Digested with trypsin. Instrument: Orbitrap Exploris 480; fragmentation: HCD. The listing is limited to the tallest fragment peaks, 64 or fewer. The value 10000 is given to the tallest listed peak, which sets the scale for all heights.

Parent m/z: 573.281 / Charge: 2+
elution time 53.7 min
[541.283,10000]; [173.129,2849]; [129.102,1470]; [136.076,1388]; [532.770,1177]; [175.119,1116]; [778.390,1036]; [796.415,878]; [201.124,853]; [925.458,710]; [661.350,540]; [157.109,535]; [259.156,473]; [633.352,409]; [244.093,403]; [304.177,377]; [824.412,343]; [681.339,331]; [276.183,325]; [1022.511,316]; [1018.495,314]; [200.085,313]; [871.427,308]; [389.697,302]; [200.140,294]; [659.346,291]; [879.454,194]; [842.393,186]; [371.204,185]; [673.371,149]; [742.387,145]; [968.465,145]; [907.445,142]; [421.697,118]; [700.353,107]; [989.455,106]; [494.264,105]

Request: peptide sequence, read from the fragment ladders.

The 2+ precursor ion, m/z 573.281, has neutral mass 1144.547 Da.

y series, read from the C-terminus, starting from water plus a proton (19.018):
y1 175.119: +156.101 = R
y ion 842.393: +667.274 = residues left unassigned
y ion 989.455: +147.062 = F
Subtract the last y ion from the whole peptide (MH+): 156.10 = R

From a start of one proton (1.007), the b ions read from the N-terminal end:
b2 304.177: +303.170 = a gap that could be F + R
b ion 661.350: +357.173 = residues left unassigned
b ion 824.412: +163.062 = Y
Whole peptide (MH+, less water) minus the last b ion: 303.13 = a gap that could be M(+15.99) + R

Between the cleavages of b 824.412 and y 175.119, by the precursor mass: 147.03 = M(+15.99)

Combined: RF[357.173 Da]YM[Oxidation]R. These steps give only the mass of each gap.

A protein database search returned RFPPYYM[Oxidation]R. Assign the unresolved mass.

- PPY: calculated 357.169, observed 357.173
Peptide mass: 1144.549 Da (calculated).

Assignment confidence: 99%
What each peak is: imm(Y) at 136.08, y1-H2O at 157.11, y1 at 175.12, a2 at 276.18, b2 at 304.18, y6-CH4SO 2+ at 389.70, y6 2+ at 421.70, prec-CH4SO 2+ at 541.28, a5 at 633.35, b5 at 661.35, y5-CH4SO at 681.34, y6-CH4SO at 778.39, a6 at 796.42, b6 at 824.41, y6 at 842.39, b7-CH4SO at 907.45, y7-CH4SO at 925.46, y7 at 989.46